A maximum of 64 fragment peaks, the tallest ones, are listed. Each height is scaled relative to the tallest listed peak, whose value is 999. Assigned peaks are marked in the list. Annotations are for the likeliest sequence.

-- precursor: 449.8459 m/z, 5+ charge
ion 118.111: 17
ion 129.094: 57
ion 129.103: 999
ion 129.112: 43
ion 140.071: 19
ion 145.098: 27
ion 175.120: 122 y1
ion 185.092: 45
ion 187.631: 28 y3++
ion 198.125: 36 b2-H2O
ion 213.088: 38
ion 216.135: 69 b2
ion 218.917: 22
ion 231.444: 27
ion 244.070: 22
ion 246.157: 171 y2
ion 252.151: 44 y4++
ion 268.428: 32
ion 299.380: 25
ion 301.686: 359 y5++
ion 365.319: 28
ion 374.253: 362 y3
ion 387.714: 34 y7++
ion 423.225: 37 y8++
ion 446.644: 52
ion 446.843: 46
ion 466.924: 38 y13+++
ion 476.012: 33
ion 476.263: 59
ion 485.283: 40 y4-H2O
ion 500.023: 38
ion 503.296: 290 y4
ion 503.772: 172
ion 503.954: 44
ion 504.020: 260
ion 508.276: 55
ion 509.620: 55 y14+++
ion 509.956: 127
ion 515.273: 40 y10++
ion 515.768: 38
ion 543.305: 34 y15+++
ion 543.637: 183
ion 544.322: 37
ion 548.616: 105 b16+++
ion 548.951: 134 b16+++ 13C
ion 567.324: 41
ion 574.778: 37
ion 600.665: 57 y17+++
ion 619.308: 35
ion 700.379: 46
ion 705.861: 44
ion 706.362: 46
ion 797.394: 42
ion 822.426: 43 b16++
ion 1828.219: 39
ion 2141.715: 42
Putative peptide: SKETTATKNRVPSAGDVEKAR (near certain)
PTMs: none
Molecular formula: C92H161N31O34
Monoisotopic mass: 2244.1822 Da
Cleavages seen: 13 of 20
Neutral mass: 2244.193 Da

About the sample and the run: Sample species: Homo sapiens. The peptides come from proteins digested with trypsin. Fragmentation was carried out by HCD.